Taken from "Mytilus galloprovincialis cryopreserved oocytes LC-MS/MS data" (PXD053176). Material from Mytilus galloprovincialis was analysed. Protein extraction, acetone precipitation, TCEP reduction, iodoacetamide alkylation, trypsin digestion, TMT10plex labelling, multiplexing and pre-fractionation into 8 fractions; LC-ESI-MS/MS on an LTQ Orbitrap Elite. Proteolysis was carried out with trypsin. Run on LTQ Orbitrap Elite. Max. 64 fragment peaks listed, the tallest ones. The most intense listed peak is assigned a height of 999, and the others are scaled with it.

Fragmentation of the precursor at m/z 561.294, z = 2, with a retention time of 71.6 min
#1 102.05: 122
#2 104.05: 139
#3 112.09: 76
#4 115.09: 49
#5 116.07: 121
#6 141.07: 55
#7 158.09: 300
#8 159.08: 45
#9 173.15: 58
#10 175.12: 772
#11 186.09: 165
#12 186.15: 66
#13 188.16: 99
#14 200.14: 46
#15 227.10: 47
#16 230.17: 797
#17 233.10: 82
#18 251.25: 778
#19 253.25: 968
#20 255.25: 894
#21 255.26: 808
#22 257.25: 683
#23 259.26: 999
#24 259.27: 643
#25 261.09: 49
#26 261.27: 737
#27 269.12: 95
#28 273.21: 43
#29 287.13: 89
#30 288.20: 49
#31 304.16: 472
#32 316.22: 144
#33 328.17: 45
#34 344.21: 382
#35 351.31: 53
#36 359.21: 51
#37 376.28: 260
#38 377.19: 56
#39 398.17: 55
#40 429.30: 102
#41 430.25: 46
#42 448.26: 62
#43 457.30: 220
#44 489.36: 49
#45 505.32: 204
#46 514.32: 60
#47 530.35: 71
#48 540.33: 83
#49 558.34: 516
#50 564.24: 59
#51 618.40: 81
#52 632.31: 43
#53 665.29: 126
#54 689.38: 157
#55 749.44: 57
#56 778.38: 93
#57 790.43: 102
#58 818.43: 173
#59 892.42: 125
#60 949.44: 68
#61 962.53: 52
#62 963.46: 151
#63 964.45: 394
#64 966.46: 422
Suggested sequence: [+229.1629]-NLTMEER (secure)
Elemental formula: C43[13C]4H81N12[15N]O16S
Explained intensity: 34%
Bonds covered: 6 of 6
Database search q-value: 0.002
Measured neutral mass: 1120.573 Da
Peak identities: 102.05: E immonium, 104.05: M immonium, 112.09: R-NH3 immonium, 158.09: y1-NH3, 175.12: y1, 230.17: whole tag, 287.13: y2-NH3, 304.16: y2, 316.22: a1, 344.21: b1, 429.30: a2, 457.30: b2, 530.35: a3, 540.33: b3-H2O, 558.34: b3, 564.24: y4, 665.29: y5, 689.38: b4, 778.38: y6, 790.43: a5, 818.43: b5